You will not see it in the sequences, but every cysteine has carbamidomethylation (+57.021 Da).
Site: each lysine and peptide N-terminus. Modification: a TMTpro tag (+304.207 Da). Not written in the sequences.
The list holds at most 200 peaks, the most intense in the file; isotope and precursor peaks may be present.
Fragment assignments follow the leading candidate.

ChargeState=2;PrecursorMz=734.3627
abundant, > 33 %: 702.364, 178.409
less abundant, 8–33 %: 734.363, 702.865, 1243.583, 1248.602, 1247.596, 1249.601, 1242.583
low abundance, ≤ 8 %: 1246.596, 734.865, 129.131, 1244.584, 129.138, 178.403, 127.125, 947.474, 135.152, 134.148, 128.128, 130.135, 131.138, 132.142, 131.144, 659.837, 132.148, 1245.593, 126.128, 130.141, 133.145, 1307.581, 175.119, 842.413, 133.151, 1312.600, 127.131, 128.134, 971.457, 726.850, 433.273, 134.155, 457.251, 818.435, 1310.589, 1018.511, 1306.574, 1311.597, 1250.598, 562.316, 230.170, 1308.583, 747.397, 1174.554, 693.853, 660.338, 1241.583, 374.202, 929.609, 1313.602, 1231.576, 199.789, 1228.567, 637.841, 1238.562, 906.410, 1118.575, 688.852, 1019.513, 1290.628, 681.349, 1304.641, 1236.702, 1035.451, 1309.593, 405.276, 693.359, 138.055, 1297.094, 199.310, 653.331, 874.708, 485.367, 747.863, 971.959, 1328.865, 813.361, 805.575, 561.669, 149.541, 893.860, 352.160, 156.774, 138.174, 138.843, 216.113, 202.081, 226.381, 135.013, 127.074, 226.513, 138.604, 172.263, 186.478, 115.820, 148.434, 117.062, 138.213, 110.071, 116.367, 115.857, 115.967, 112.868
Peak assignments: 702.364 is prec-CH4SO 2+; 734.363 is prec 2+; 702.865 is prec-CH4SO 2+ M+1; 734.865 is prec 2+ M+1; 129.131 is tag reporter; 129.138 is tag reporter; 127.125 is tag reporter; 947.474 is b7; 135.152 is tag reporter; 134.148 is tag reporter; 128.128 is tag reporter; 130.135 is tag reporter; 131.138 is tag reporter; 132.142 is tag reporter; 131.144 is tag reporter; 132.148 is tag reporter; 126.128 is tag reporter; 130.141 is tag reporter; 133.145 is tag reporter; 175.119 is y1; 842.413 is y9-CH4SO; 133.151 is tag reporter; 127.131 is tag reporter; 128.134 is tag reporter; 971.457 is y10-CH4SO; 433.273 is b1; 134.155 is tag reporter; 457.251 is y4-CH4SO; 818.435 is b6; 1018.511 is b8; 562.316 is b2; 747.397 is b5; 906.410 is y9; 1019.513 is b8 M+1; 1035.451 is y10; 405.276 is a1; 352.160 is y6-H2O 2+
Candidate: QEGGAAEAQM(ox)R
How sure: probable, 90%
Lower-ranked matches: nothing close
Calculated mass: 1466.7108 Da
Bonds covered: 7 of 10
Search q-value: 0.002
From protein: TNFAIP3-interacting protein 2 (TNIP2, Q8NFZ5)
Position in protein: 81-91
Taxon: Homo sapiens
Precursor neutral mass: 1466.711 Da

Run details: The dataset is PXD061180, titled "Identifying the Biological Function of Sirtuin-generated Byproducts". The sample was sourced from Homo sapiens. Peptides were produced with trypsin as the protease. Instrument used: Orbitrap Fusion Lumos. Fragmentation used: HCD.